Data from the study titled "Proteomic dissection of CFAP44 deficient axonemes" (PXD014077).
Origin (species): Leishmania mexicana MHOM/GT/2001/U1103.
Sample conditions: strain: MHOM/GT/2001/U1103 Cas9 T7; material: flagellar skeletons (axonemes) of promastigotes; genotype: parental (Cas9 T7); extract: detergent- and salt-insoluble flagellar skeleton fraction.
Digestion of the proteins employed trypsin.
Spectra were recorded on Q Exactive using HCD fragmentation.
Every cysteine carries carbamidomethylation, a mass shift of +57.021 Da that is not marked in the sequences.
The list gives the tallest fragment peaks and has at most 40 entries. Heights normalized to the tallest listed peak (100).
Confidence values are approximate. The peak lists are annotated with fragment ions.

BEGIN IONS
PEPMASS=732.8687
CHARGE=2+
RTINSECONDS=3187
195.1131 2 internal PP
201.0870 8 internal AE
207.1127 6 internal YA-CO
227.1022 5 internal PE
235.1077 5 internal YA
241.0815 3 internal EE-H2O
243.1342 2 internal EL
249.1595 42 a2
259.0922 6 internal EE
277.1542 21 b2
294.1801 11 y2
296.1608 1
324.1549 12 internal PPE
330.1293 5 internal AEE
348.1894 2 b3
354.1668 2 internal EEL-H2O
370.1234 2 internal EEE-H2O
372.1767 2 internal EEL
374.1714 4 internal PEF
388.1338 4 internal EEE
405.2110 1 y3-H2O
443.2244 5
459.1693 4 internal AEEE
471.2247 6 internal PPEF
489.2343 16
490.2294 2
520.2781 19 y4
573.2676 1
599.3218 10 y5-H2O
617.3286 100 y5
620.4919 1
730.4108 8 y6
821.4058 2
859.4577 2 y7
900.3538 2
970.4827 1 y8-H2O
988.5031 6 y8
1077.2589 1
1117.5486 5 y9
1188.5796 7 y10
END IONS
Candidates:
  LYAEEELPPEFK (99%)
Modified residues: none
Theoretical neutral mass: 1463.7184 Da
Error: +3.0 ppm
Share of listed intensity explained: 91%
Protein match: CFA20 domain-containing protein (LMXM_21_0380, E9AV05)
Protein positions: 171-182
Protein's organism: Leishmania mexicana
Precursor neutral mass: 1463.723 Da